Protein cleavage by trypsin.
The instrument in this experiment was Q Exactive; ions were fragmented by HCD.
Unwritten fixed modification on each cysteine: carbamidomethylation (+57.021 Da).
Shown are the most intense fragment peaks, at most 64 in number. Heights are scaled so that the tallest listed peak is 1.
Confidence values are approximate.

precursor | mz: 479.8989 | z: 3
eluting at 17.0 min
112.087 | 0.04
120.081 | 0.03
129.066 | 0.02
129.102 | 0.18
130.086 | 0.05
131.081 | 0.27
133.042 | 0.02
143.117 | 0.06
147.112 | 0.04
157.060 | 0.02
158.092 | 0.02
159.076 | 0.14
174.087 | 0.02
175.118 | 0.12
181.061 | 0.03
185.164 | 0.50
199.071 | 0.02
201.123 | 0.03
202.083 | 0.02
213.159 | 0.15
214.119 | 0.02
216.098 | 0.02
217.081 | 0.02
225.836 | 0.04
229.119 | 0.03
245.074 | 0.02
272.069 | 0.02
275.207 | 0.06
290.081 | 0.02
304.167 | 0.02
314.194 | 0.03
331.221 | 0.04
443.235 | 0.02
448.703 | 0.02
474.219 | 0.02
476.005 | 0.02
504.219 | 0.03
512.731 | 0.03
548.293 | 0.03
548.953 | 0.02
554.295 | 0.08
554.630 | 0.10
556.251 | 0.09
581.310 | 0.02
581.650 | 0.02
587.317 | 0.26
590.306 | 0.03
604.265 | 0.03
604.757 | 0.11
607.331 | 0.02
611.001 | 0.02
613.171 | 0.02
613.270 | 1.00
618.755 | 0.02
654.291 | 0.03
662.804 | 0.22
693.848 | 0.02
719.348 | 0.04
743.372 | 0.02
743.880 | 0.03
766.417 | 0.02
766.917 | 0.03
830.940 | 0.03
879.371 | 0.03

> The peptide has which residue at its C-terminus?
Arginine (R)

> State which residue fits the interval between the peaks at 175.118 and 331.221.
Subtraction gives 156.103, which matches the residue mass of arginine (R) (156.101).

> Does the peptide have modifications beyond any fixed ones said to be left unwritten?
No, none.

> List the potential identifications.
- LVNSQCEFERR, probability 0.99

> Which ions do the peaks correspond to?
613.27 = y9++, 185.16 = a2, 662.80 = y10++, 213.16 = b2, 175.12 = y1, 604.76 = y9-NH3++, 556.25 = y8++, 112.09 = immonium R-NH3, 331.22 = y2, 719.35 = y5-NH3, 654.29 = y10-NH3++, 314.19 = y2-NH3, 590.31 = y4-NH3, 879.37 = y6-NH3, 120.08 = immonium F, 512.73 = y7++, 504.22 = y7-NH3++, 604.27 = y9-H2O++, 202.08 = internal NS, 174.09 = internal NS-CO, 133.04 = immonium C(cam), 304.17 = y4++, 443.24 = y3-NH3, 290.08 = internal CE, 448.70 = y6++, 272.07 = internal CE-H2O, 474.22 = precursor-NH3+++, 607.33 = y4, 158.09 = y1-NH3, 214.12 = internal VN, 216.10 = internal SQ

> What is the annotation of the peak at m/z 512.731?
m/z 512.731: y7++, the last 7 residues (QCEFERR), charge 2+.

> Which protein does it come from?
Bromodomain-containing protein 7 (BRD7, Q9NPI1), residues 333 to 343.

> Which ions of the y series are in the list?
y1, y2, y4, y6, y7, y8, y9 and y10.